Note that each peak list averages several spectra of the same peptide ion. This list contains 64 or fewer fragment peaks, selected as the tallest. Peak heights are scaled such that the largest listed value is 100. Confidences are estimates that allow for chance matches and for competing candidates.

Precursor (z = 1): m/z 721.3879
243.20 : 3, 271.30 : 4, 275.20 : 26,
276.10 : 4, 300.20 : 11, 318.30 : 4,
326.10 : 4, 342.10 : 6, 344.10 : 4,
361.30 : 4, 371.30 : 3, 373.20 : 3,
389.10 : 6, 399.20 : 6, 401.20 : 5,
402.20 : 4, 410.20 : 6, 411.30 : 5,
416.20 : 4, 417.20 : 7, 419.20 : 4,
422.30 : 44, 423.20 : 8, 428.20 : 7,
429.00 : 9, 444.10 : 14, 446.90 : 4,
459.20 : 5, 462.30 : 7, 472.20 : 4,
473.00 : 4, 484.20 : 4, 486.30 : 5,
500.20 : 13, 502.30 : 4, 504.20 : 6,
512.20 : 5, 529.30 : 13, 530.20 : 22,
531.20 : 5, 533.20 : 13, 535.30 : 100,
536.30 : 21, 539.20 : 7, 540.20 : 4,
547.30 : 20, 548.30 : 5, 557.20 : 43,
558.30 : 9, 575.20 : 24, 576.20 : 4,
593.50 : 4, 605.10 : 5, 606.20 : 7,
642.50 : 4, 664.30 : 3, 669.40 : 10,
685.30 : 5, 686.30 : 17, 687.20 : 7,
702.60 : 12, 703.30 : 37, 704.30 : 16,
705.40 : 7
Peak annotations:
y3 +GAK	275.20
y4 +F	422.30
y5 +L	535.30
b3 +GEL	300.20
b6 +FGA	575.20
b6-H2O	557.20
a6	547.30
prec-H2O	703.30
y4 M+1	423.20
y5 M+1	536.30
b6-H2O M+1	558.30
b6 M+1	576.20
What it could be:
1. GELFGAK, 99%
Calculated mass: 720.3806 Da | Bond coverage: 4 of 6 | Species: Escherichia coli | Order not shown by the fragments: G1-E2, G5-A6

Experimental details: Organism of origin: Escherichia coli. MS2 fragmentation method: CID. Fragment masses are of low resolution, good to about 0.5 m/z.